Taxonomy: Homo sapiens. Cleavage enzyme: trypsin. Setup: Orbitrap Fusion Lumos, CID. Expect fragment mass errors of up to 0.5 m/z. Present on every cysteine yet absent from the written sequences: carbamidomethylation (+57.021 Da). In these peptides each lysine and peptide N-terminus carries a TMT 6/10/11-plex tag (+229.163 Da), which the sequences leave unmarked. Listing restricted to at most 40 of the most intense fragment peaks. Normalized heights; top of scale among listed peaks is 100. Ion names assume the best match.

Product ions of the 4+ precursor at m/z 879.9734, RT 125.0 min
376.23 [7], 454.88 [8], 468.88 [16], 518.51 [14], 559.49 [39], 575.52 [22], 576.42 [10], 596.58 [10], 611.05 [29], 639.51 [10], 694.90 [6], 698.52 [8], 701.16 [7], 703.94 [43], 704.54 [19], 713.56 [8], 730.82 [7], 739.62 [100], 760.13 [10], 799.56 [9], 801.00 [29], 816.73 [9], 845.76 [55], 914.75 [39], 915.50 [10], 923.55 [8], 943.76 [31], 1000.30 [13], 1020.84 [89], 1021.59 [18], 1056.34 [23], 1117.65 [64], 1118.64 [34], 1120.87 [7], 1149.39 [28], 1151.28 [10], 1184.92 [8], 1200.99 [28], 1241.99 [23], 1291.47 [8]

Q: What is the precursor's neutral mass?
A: It is 3515.864 Da, since (m/z − 1.00728) × 4 gives that value.

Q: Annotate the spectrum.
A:
376.23  y1 +K
713.56  y4 +HSI
1117.65  y7 +PCF
760.13  y11++
816.73  y12++ +I
914.75  y14++ +PV
1020.84  y16++ +PD
1056.34  y17++ +A
1120.87  y18++ +E
1149.39  y19++ +G
1184.92  y20++ +A
1241.99  y21++ +N
1291.47  y22++ +V
698.52  b4
799.56  b5 +T
468.88  b6++ +H
518.51  b7++ +V
575.52  b8++ +N
611.05  b9++ +A
639.51  b10++ +G
703.94  b11++ +E
739.62  b12++ +A
845.76  b14++ +PD
943.76  b16++ +PV
1000.30  b17++ +I
1151.28  b20++ +TSN
1200.99  b21++ +V
559.49  y7++ or y3-NH3
1118.64  y7 iso1

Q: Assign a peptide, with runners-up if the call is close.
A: QVIQTHVNAGEAPDPVITSNVPCFHSIK (99%)

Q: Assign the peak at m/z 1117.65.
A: The ion y7 accounts for m/z 1117.65: the last 7 residues (PCFHSIK), charge 1+.

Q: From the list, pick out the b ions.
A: b4, b5, b6, b7, b8, b9, b10, b11, b12, b14, b16, b17, b20 and b21.

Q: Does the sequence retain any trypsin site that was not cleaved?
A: No site was missed.